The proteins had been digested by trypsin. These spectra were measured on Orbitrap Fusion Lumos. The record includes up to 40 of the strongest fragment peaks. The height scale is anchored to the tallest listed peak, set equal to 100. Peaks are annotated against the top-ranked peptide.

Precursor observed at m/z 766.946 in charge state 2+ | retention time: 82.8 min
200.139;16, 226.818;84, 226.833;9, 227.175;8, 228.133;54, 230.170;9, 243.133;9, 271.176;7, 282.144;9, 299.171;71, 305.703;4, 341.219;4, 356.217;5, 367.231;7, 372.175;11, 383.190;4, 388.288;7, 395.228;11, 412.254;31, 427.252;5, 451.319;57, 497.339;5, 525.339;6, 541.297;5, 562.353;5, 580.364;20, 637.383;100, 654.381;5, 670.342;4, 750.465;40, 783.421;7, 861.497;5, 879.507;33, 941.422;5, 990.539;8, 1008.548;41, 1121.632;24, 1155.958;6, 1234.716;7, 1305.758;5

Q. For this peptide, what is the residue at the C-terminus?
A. Lysine [K].

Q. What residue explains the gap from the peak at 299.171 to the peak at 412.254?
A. The separation is 113.083, consistent with leucine or isoleucine (L/I) at residue mass 113.084.

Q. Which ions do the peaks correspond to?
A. 451.319 (y1 +K(tmtpro)), 580.364 (y2 +E), 637.383 (y3 +G), 750.465 (y4 +L), 879.507 (y5 +E), 1008.548 (y6 +E), 1121.632 (y7 +L), 1234.716 (y8 +L), 1305.758 (y9 +A), 228.133 (b2 +NL), 299.171 (b3 +A), 412.254 (b4 +L), 525.339 (b5 +L), 654.381 (b6 +E), 783.421 (b7 +E), 562.353 (y2-H2O), 861.497 (y5-H2O), 990.539 (y6-H2O), 282.144 (b3-NH3), 395.228 (b4-NH3), 200.139 (a2), 271.176 (a3), 497.339 (a5), 227.175 (internal LL), 243.133 (internal LE), 356.217 (internal LLE), 372.175 (internal LEE), 427.252 (internal ALLE)

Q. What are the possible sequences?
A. NLALLEELGEK(tmtpro)
Conf.: firm

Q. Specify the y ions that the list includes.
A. y1, y2, y3, y4, y5, y6, y7, y8 and y9.

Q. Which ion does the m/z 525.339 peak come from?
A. The ion b5 gives the peak at m/z 525.339; it corresponds to the first 5 residues (NLALL), charge 1+.

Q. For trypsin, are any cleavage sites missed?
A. Zero missed sites.

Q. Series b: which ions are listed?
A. b2, b3, b4, b5, b6 and b7.